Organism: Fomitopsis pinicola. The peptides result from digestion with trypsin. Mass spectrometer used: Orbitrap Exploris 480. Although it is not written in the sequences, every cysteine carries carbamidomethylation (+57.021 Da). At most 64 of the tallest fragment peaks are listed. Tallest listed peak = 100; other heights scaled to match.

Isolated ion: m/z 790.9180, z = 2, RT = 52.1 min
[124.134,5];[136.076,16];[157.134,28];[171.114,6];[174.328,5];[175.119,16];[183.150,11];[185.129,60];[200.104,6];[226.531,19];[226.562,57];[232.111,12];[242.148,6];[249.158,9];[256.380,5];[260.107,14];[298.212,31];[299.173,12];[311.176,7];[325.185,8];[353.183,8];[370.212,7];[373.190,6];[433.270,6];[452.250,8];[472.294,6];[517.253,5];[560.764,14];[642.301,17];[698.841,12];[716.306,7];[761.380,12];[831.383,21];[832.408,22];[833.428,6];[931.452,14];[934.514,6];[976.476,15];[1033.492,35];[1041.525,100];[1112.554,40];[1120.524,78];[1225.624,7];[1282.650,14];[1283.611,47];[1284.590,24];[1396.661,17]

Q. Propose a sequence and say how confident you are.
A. VAQGLAPLPEEDVSR (0.99)

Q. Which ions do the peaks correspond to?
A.
  175.12 y(1) +R
  831.38 y(7)
  1041.53 y(9) +PL
  1112.55 y(10) +A
  1225.62 y(11) +L
  1282.65 y(12) +G
  171.11 b(2) +VA
  299.17 b(3) +Q
  452.25 b(5)-NH3
  242.15 int. GLA

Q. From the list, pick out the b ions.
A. b2 and b3.

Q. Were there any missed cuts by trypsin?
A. Zero.

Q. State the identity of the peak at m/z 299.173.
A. That's b(3) at m/z 299.173, in other words the first 3 residues (VAQ), charge 1+.